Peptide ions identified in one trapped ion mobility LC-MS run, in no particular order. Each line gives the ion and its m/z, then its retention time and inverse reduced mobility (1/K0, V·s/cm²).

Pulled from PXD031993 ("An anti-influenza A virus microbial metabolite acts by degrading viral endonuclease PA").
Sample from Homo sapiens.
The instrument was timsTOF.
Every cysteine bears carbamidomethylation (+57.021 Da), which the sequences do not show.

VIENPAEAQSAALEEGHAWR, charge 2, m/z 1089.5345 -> 1/K0 1.257, RT 43.6 min
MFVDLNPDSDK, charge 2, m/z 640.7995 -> 1/K0 0.948, RT 45.3 min
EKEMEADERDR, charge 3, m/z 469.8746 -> 1/K0 0.773, RT 6.9 min
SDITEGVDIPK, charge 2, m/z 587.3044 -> 1/K0 0.888, RT 35.7 min
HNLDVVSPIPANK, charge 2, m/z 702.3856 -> 1/K0 0.997, RT 31.3 min
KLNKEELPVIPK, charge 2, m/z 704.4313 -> 1/K0 1.024, RT 26.4 min
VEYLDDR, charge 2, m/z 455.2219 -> 1/K0 0.814, RT 18.6 min
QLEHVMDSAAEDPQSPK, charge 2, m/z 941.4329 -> 1/K0 1.134, RT 21.1 min
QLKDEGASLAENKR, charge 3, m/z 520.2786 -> 1/K0 0.868, RT 9.4 min
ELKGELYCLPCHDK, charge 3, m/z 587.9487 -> 1/K0 0.882, RT 28.3 min
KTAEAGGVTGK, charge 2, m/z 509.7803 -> 1/K0 0.835, RT 5.3 min
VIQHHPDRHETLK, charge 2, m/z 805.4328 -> 1/K0 1.077, RT 6.7 min
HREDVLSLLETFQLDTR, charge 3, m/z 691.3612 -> 1/K0 0.872, RT 80.2 min
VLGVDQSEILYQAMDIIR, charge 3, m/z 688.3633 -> 1/K0 0.948, RT 87.1 min
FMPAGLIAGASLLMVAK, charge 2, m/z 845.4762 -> 1/K0 1.134, RT 88.6 min
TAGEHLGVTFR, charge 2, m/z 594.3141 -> 1/K0 0.922, RT 25.1 min
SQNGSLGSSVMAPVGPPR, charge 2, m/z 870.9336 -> 1/K0 1.083, RT 43.2 min
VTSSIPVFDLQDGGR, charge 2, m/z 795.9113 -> 1/K0 1.074, RT 58.9 min
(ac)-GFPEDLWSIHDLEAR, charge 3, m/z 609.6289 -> 1/K0 0.888, RT 34.1 min